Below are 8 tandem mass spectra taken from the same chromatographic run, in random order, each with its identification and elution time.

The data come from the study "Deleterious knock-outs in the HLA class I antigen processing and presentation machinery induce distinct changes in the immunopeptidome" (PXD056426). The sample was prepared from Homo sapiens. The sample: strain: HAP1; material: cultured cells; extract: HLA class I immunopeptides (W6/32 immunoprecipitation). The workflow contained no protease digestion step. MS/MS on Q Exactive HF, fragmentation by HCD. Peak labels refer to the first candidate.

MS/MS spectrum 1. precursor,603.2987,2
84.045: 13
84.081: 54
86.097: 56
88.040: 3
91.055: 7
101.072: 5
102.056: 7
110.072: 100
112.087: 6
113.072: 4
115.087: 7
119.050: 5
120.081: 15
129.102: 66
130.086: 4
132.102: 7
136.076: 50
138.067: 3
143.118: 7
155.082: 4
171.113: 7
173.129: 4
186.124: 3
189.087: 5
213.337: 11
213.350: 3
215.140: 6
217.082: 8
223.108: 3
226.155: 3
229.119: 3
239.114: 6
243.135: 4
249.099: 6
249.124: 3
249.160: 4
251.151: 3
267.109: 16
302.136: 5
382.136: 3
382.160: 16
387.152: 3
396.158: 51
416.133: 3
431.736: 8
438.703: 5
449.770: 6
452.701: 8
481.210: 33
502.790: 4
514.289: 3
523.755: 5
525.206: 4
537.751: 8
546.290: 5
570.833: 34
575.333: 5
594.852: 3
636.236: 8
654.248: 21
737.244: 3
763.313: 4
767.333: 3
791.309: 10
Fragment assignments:
ion	m/z
y1+ +L	132.102
b2+ +HE	267.109
b3+ +D	382.136
b6+ +GSQ	654.248
b7+ +H	791.309
b7++	396.158
b8++ +I	452.701
b9++ +G	481.210
b10++ +L	537.751
b2-H2O+	249.099
b6-H2O+	636.236
b7-H2O++	387.152
a2+	239.114
a7+	763.313
IG-CO internal	143.118
IG internal	171.113
HI internal	251.151
imm E-H2O	84.045
imm L/I	86.097
imm D	88.040
imm Q	101.072
imm E	102.056
imm H	110.072
Best match: HEDGSQHIGLL (90%)
Elution time: 59.3 minutes

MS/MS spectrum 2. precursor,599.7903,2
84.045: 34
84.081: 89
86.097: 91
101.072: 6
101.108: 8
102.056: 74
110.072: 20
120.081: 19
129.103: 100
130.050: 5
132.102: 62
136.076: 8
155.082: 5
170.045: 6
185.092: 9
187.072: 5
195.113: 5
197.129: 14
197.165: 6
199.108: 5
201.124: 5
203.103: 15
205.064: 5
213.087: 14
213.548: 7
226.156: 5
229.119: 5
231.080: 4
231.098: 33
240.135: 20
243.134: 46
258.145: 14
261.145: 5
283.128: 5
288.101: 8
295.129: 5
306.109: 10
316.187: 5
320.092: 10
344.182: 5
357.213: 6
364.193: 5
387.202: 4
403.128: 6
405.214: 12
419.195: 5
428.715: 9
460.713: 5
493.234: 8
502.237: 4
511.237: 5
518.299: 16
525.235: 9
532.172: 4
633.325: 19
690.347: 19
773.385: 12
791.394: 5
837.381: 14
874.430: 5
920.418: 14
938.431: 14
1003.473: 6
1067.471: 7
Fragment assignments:
ion	m/z
y1+ +L	132.102
y2+ +E	261.145
b2+ +KE	258.145
b3+ +F	405.214
b4+ +L	518.299
b5+ +D	633.325
b6+ +G	690.347
b7+ +M[Oxidation]	837.381
b7++	419.195
b8+ +T	938.431
b9+ +E	1067.471
y2-H2O+	243.134
y3-H2O+	344.182
b2-H2O+	240.135
b3-H2O+	387.202
b7-CH4SO+	773.385
b8-CH4SO+	874.430
b8-H2O+	920.418
b8-H2O++	460.713
b9-CH4SO+	1003.473
b9-H2O++	525.235
a1+	101.108
LD-CO internal	201.124
TE-CO internal	203.103
GM[Oxidation] internal	205.064
TE-H2O internal	213.087
LD internal	229.119
TE internal	231.098
DGM[Oxidation] internal	320.092
imm E-H2O	84.045
imm K-NH3	84.081
imm L/I	86.097
imm E	102.056
imm F	120.081
Best match: KEFLDGM[Oxidation]TEL (99%)
Elution time: 72.1 minutes

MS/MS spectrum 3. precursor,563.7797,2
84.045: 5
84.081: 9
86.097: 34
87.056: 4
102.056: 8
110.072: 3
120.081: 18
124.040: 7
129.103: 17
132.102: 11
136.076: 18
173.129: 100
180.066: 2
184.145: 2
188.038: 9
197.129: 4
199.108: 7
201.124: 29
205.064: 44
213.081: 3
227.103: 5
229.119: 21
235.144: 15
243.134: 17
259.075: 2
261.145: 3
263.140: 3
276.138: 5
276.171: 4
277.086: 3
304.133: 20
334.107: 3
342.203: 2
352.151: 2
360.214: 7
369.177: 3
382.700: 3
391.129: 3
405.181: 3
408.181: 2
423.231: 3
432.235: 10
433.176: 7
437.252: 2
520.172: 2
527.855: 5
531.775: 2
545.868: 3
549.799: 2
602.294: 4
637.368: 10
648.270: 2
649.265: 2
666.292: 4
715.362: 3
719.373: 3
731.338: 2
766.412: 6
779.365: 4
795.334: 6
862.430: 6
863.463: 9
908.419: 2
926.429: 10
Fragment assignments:
ion	m/z
y1+ +L	132.102
y2+ +E	261.145
y3+ +M[Oxidation]	408.181
y6+ +KDQ	779.365
y7+ +F	926.429
b2+ +SL	201.124
b6+	719.373
y2-H2O+	243.134
y6-CH4SO+	715.362
y7-CH4SO+	862.430
y7-H2O+	908.419
a2+	173.129
precursor-CH4SO++	531.775
M[Oxidation]E-H2O internal	259.075
FK internal	276.171
M[Oxidation]E internal	277.086
DQM[Oxidation] internal	391.129
DQM[Oxidation]E internal	520.172
imm E-H2O	84.045
imm K-NH3	84.081
imm L/I	86.097
imm E	102.056
imm F	120.081
Best match: SLFKDQM[Oxidation]EL (99%)
Elution time: 67.4 minutes

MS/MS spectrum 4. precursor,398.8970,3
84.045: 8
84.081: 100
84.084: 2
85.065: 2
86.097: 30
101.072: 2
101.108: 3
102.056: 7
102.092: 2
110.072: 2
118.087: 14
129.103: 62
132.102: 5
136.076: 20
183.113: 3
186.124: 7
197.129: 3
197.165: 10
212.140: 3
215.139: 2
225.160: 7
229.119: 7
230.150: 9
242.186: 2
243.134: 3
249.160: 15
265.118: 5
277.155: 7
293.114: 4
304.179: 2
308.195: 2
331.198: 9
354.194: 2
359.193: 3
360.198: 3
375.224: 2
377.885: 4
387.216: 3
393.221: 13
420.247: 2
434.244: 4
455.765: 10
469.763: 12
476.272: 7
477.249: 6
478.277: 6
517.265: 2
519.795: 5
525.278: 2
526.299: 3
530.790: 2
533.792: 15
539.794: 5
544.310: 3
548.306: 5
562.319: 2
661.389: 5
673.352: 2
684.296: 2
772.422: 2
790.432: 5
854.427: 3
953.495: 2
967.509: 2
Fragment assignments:
ion	m/z
y1+ +V	118.087
y3+ +KE	375.224
y4+ +T	476.272
y6+ +GK	661.389
y6++	331.198
y7+ +E	790.432
y8+ +Y	953.495
y8++	477.249
y9++ +L	533.792
b2+ +KL	242.186
y2-H2O+	229.119
y7-H2O+	772.422
y9-NH3++	525.278
b2-NH3+	225.160
b4-NH3+	517.265
b9-NH3++	530.790
a1+	101.108
precursor-NH3+++	393.221
TKE internal	359.193
imm E-H2O	84.045
imm K-NH3	84.081
imm L/I	86.097
imm E	102.056
imm Y	136.076
Best match: KLYEGKTKEV (99%)
Elution time: 22.2 minutes

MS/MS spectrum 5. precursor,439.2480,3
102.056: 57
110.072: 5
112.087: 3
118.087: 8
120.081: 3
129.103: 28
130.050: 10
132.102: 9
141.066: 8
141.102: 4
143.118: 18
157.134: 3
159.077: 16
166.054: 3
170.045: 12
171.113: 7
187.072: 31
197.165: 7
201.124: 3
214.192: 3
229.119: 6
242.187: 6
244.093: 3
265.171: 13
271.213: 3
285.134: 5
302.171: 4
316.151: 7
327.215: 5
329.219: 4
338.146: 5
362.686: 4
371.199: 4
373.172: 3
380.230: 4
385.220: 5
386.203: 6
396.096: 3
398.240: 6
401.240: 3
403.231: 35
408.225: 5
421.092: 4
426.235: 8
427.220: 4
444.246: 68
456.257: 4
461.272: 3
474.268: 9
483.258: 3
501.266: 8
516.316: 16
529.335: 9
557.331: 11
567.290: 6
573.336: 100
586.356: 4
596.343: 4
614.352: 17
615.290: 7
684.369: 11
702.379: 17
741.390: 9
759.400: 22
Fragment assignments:
ion	m/z
y1+ +V	118.087
y3+ +RE	403.231
y4+ +I	516.316
y5+ +G	573.336
y6+ +E	702.379
y7+ +G	759.400
b2+ +KL	242.187
b3+ +S	329.219
b4+ +D	444.246
b5+ +I	557.331
b6+ +G	614.352
y2-H2O+	229.119
y3-H2O+	385.220
y3-NH3+	386.203
y6-H2O+	684.369
y7-H2O+	741.390
y7-H2O++	371.199
b4-H2O+	426.235
b4-NH3+	427.220
b6-H2O+	596.343
a2+	214.192
a5+	529.335
a6+	586.356
IG-CO internal	143.118
GE-CO internal	159.077
IG internal	171.113
GE internal	187.072
LS internal	201.124
GEG internal	244.093
LSD internal	316.151
GIR internal	327.215
SDIG internal	373.172
EGIR internal	456.257
imm E	102.056
imm R-NH3	112.087
Best match: KLSDIGEGIREV (99%)
Elution time: 64.5 minutes

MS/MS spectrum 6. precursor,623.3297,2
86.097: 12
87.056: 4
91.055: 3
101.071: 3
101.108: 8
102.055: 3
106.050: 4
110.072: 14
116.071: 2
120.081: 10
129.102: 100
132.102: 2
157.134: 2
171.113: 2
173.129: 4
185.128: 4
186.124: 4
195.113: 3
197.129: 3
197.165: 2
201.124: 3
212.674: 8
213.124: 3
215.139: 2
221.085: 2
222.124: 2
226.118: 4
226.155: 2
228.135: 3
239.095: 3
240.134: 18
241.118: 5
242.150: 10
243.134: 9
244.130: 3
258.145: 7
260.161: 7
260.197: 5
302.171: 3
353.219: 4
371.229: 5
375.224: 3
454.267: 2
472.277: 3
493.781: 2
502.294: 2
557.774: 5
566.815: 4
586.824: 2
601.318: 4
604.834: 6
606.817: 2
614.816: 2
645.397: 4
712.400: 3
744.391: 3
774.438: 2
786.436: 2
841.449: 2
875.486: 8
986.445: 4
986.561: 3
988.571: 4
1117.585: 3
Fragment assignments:
ion	m/z
y1+ +L	132.102
y2+ +K	260.197
y3+ +D	375.224
y6+ +SHL	712.400
y7+ +E	841.449
b2+ +KE	258.145
b9++	557.774
b2-H2O+	240.134
b2-NH3+	241.118
a1+	101.108
precursor-NH3++	614.816
imm L/I	86.097
imm E	102.055
imm H	110.072
imm F	120.081
Best match: KEFESHLDKL (99%)
Probable second peptide in the scan: KEITEGKTVQI (2+, m/z 623.36): y2+ 260.161, b3+ 371.229, b4+ 472.277, b5+ 601.318, y6+ 645.397, y7+ 774.438, b7+ 786.436, y8+ 875.486, y9+ 988.571
Elution time: 44.7 minutes

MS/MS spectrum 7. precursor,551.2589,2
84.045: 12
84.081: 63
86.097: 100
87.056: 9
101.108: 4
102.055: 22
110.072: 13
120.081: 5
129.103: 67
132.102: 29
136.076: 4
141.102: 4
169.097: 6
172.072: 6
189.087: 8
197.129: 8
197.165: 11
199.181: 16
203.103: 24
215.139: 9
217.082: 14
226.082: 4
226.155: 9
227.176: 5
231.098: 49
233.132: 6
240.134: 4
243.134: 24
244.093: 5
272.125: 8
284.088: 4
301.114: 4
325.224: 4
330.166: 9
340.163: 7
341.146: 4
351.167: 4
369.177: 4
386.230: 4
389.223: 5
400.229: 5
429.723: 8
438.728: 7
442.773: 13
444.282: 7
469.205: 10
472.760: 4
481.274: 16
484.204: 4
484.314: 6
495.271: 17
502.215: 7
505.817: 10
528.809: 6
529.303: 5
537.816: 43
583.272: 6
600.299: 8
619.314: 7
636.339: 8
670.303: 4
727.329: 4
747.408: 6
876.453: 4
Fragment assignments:
ion	m/z
y1+ +L	132.102
y6+	600.299
b2+ +TE	231.098
b3+ +V	330.166
b5+ +GD	502.215
b7+ +PA	670.303
b8+ +G	727.329
y2-H2O+	243.134
y6-NH3+	583.272
b4-H2O+	369.177
b5-H2O+	484.204
a2+	203.103
VGD internal	272.125
GNE internal	301.114
PAGN internal	340.163
GDPA internal	341.146
PAGNE internal	469.205
imm E-H2O	84.045
imm L/I	86.097
imm N	87.056
imm E	102.055
Best match: TEVGDPAGNEL (99%)
Elution time: 62.5 minutes

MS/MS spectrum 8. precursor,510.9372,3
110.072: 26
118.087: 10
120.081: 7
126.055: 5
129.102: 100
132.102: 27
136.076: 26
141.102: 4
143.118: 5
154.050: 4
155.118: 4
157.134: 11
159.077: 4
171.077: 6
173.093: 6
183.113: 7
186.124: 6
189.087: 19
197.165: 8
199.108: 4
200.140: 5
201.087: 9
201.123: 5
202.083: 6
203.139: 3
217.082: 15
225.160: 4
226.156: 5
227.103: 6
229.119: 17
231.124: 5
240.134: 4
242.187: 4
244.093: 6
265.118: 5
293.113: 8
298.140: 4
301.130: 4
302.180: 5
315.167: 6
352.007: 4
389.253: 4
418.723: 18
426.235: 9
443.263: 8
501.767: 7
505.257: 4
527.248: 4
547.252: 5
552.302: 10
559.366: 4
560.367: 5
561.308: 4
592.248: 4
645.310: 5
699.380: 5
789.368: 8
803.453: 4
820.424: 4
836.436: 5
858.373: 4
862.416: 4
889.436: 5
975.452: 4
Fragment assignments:
ion	m/z
y1+ +V	118.087
y4+ +HYE	547.252
y8+	975.452
y11++ +SNL	645.310
b2+ +KL	242.187
b4+ +SN	443.263
b10++	561.308
y2-H2O+	229.119
b2-NH3+	225.160
b4-NH3+	426.235
b10-H2O++	552.302
precursor-NH3+++	505.257
LSN internal	315.167
imm H	110.072
imm Y	136.076
Best match: KLSNLGENKHYEV (99%)
Elution time: 39.8 minutes